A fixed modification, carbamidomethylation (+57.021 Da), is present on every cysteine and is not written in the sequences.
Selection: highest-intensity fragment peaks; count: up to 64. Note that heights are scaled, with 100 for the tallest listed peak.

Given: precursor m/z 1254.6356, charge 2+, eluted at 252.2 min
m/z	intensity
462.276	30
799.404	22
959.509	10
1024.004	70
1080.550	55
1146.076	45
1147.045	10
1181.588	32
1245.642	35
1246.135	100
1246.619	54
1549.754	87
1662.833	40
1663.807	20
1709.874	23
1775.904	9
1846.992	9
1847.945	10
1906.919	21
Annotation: {"prec-NH3++": 1246.135, "y13": 1549.754, "b18++": 1024.004, "b19++": 1080.550, "b20++": 1146.076, "y14": 1662.833, "prec-H2O++": 1245.642, "b21++": 1181.588, "y4": 462.276, "b15": 1709.874, "y7": 799.404, "b9": 959.509, "y15": 1775.904, "y16": 1846.992}
ID: IGSFEQALIAFFNRDHAELMAK
Match probability: 90%
Calculated monoisotopic mass: 2507.2631 Da
Precursor mass error: -2.6 ppm
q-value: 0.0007
Source protein: ATP synthase subunit alpha (atpA, Q88BX2)
Protein positions: 465-486
Organism: Pseudomonas putida
Neutral mass: 2507.257 Da

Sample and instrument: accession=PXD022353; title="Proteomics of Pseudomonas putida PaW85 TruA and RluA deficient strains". The sample was taken from Pseudomonas putida KT2440. Experimental condition: strain: PaW85 (KT2440 isogenic); material: whole cells; genotype: truA deletion; medium: M9 glucose + casamino acids; time: mid-log phase. Protease: trypsin. Measured on LTQ Orbitrap XL.